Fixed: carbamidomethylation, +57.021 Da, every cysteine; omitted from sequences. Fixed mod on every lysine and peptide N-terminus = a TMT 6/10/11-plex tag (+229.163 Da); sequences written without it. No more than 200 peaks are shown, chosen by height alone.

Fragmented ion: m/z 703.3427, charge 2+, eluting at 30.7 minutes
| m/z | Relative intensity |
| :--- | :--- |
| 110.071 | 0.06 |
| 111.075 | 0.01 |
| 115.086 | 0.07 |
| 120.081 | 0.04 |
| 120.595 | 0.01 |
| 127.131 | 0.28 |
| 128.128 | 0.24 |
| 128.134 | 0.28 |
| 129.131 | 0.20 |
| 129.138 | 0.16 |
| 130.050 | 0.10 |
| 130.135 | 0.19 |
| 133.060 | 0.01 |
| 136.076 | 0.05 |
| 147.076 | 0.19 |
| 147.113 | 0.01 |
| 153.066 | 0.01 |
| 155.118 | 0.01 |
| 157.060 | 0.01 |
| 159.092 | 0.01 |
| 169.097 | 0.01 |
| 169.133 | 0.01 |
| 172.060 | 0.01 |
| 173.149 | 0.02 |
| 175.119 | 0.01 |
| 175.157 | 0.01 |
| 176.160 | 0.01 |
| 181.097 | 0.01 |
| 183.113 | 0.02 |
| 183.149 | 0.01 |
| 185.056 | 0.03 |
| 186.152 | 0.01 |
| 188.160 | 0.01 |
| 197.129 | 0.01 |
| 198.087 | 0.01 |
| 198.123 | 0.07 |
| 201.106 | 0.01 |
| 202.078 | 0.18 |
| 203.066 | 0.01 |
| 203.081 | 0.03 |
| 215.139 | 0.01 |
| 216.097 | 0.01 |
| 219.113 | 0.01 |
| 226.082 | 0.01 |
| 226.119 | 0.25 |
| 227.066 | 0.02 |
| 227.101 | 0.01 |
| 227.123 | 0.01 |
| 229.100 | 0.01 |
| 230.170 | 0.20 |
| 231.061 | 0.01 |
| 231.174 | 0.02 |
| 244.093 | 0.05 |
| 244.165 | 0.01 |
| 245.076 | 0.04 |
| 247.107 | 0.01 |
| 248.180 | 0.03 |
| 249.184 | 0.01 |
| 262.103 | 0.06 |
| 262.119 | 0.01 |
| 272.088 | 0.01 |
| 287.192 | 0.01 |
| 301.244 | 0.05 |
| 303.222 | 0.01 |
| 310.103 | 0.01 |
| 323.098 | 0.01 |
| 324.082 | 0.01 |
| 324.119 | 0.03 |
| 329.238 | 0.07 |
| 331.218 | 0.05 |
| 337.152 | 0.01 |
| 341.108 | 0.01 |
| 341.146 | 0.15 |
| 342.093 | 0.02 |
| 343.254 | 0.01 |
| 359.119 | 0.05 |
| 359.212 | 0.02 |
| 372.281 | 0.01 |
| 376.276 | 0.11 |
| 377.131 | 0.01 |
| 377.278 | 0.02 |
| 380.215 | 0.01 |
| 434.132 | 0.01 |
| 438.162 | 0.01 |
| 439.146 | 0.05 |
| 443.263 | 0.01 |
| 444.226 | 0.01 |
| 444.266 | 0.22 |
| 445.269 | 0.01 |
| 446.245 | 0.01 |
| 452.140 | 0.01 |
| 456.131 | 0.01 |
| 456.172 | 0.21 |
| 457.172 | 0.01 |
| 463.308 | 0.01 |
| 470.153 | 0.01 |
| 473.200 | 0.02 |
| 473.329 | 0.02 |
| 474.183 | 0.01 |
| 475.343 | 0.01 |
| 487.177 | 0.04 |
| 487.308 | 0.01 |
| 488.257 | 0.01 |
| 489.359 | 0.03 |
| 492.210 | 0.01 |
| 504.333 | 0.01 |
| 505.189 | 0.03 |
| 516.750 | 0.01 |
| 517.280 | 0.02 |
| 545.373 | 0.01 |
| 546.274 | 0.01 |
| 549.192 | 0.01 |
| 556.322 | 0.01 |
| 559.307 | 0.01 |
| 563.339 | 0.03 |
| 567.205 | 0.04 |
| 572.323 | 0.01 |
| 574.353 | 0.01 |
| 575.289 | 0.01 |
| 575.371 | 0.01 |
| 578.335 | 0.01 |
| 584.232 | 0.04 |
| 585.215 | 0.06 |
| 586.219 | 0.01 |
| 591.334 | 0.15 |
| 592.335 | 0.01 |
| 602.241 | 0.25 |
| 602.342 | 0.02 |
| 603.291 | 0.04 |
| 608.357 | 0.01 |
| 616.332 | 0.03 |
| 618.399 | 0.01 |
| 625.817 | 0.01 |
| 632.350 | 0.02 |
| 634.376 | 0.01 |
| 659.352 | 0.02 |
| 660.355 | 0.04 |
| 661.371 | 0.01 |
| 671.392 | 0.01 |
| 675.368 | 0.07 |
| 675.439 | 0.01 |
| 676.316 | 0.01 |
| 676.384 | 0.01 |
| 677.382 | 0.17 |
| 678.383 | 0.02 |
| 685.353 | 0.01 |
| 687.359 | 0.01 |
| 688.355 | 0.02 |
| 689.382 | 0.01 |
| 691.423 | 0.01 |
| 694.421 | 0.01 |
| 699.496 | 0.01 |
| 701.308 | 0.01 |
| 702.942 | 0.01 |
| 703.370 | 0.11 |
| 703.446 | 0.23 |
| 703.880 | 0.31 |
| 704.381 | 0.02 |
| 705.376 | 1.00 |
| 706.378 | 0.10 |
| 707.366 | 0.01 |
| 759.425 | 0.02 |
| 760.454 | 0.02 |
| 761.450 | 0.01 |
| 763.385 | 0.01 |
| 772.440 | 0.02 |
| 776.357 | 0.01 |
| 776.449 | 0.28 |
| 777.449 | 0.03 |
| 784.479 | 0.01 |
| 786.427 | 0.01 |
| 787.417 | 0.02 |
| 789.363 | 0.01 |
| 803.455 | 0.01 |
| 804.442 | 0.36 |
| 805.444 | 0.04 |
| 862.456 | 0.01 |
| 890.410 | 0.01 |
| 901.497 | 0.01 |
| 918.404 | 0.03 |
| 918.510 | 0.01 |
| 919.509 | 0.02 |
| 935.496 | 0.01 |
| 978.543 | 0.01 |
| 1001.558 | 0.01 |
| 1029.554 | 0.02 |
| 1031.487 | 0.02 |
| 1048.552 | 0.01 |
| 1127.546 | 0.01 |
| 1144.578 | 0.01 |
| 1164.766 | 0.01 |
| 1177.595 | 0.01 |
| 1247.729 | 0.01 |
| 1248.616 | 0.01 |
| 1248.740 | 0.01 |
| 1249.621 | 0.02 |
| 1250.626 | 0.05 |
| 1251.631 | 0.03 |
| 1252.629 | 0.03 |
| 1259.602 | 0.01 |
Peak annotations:
y1 +Q 147.076
y2 +D 262.103
y3 +D 377.131
y4 +Q 505.189
y5 +P 602.241
y6 +V 701.308
b1 +V 329.238
b2 +D 444.266
b3 +F 591.334
b4 +N 705.376
b5 +V 804.442
b6 +P 901.497
b7 +Q 1029.554
b8 +D 1144.578
b9 +D 1259.602
y2-H2O 244.093
y2-NH3 245.076
y3-H2O 359.119
y4-H2O 487.177
y5-H2O 584.232
y5-NH3 585.215
b4-NH3 688.355
b5-H2O 786.427
b5-NH3 787.417
b8-NH3 1127.546
a1 301.244
a3 563.339
a4 677.382
a5 776.449
a7 1001.558
int. VP-CO 169.133
int. VP 197.129
int. PQ-CO 198.123
int. DD-CO 203.066
int. PQ 226.119
int. DD 231.061
int. FN 262.119
int. PQD 341.146
int. PQDD 456.172
immonium F 120.081
whole tag 230.170
reporter ion 127.131
reporter ion 128.128
reporter ion 128.134
reporter ion 129.131
reporter ion 129.138
reporter ion 130.135
int. PQ isotope 227.123
whole tag isotope 231.174
b2 isotope 445.269
int. PQDD isotope 457.172
y5-NH3 isotope 586.219
b3 isotope 592.335
a4 isotope 678.383
b4 isotope 706.378
a5 isotope 777.449
b5 isotope 805.444
Matches:
#1 VDFNVPQDDQ | 0.99
Mods: only the fixed ones; Precursor mass error: -1.1 ppm; Matched intensity: 66%; Bonds covered: 9 of 9; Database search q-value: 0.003; Neutral mass: 1404.671 Da; Order not shown by the fragments: none

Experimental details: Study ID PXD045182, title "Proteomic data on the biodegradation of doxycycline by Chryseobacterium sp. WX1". The biological source of the sample is Chryseobacterium sp. P567. Conditions of this sample: strain: WX1; material: cells; time: 24 h; medium: doxycycline degradation medium. Digestion: trypsin. Instrument: Orbitrap Exploris 480 (fragmentation by HCD).